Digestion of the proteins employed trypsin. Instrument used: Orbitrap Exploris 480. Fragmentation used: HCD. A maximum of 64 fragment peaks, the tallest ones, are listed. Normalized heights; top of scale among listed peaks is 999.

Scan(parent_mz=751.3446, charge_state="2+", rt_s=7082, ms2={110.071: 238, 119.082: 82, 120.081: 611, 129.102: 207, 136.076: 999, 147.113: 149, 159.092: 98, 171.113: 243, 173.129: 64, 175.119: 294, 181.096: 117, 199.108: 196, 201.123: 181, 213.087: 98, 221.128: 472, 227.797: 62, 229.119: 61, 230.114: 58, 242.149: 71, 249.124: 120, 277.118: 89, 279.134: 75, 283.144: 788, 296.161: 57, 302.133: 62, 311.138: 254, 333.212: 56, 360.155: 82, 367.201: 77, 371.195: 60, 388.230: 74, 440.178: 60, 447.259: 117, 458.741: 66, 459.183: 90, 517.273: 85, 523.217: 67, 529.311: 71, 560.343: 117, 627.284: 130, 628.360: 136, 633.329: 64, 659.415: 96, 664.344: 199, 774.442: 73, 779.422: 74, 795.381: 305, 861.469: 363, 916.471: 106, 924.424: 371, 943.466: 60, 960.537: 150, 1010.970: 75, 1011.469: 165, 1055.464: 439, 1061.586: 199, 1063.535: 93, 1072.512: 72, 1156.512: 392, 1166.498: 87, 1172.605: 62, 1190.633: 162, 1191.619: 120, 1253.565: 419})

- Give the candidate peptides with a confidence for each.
  TFPTMEMFENVR, high

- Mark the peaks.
  120.081 -> imm F | 175.119 -> y1 | 221.128 -> a2 | 249.124 -> b2 | 388.230 -> y3 | 517.273 -> y4 | 627.284 -> y10^2 | 664.344 -> y5 | 795.381 -> y6 | 924.424 -> y7 | 1055.464 -> y8 | 1156.512 -> y9 | 1253.565 -> y10